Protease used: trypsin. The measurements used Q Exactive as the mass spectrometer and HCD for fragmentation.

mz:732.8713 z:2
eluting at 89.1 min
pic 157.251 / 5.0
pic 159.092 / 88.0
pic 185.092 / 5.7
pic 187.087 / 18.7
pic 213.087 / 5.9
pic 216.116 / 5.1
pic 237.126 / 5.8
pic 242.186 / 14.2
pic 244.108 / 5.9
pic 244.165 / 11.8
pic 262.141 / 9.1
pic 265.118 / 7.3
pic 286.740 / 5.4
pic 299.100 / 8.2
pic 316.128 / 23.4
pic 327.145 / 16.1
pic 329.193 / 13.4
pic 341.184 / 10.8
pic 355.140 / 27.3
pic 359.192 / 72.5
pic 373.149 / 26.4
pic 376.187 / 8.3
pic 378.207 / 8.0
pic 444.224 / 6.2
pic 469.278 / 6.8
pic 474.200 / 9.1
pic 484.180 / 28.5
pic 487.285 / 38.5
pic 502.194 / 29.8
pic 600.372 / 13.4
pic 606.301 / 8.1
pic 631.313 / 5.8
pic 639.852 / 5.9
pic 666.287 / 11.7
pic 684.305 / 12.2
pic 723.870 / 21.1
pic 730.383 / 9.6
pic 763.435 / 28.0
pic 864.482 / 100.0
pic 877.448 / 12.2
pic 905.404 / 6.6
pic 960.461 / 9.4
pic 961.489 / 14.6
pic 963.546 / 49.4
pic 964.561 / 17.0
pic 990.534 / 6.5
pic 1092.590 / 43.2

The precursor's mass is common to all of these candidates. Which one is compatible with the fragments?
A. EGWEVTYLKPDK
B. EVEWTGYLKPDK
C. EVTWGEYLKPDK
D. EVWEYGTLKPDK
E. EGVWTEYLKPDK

Choice A (EGWEVTYLKPDK). b and y ion matches: 10 for A, 5 for B, 5 for C, 4 for D and 6 for E.

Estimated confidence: very strong
Assigned peaks: {"159.092": "immonium W", "185.092": "PD-CO internal", "213.087": "PD internal", "242.186": "LK internal", "244.108": "GW internal", "262.141": "y2", "265.118": "TY internal", "316.128": "WE internal", "341.184": "y3-H2O", "355.140": "b3-H2O", "359.192": "y3", "373.149": "b3", "469.278": "y4-H2O", "474.200": "a4", "484.180": "b4-H2O", "487.285": "y4", "502.194": "b4", "600.372": "y5", "684.305": "b6-H2O", "723.870": "precursor-H2O^2", "763.435": "y6", "864.482": "y7", "960.461": "b8-H2O", "963.546": "y8", "1092.590": "y9"}